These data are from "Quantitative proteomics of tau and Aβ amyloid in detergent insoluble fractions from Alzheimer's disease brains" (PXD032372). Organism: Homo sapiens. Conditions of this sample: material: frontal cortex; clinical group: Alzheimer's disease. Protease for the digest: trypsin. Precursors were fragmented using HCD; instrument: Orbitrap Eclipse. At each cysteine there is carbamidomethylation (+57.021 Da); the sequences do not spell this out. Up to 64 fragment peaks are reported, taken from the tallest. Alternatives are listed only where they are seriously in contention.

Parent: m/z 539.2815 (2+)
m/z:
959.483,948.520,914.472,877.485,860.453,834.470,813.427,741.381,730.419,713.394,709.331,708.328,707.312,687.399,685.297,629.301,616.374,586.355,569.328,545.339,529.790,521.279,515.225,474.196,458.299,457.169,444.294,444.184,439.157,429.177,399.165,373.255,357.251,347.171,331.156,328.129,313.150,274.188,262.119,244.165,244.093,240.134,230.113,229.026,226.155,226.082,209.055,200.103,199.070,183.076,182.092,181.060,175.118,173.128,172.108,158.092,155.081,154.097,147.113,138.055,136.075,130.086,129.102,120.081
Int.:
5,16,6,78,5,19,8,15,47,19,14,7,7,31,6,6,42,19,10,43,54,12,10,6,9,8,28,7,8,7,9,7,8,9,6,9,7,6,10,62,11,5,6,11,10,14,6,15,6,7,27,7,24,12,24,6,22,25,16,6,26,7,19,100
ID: ENFTQTLPK
ID confidence: 99%
Explained intensity: 32% | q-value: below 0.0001 | From protein: Protein FAM171B (FAM171B, Q6P995) | Position in protein: 580-588 | Measured neutral mass: 1076.548 Da
Matched peaks: 147.11 (y1) | 244.17 (y2) | 357.25 (y3) | 458.30 (y4) | 586.36 (y5) | 687.40 (y6) | 834.47 (y7) | 948.52 (y8) | 244.09 (b2) | 129.10 (y1-H2O) | 130.09 (y1-NH3) | 226.16 (y2-H2O) | 569.33 (y5-NH3) | 226.08 (b2-H2O) | 474.20 (b4-H2O) | 120.08 (imm(F))
Likely co-fragmented peptide: QAFNATAVVR [z=2] - 175.12 (y1) | 200.10 (b2) | 274.19 (y2) | 347.17 (b3) | 373.26 (y3) | 444.29 (y4) | 545.34 (y5) | 616.37 (y6) | 730.42 (y7) | 877.49 (y8)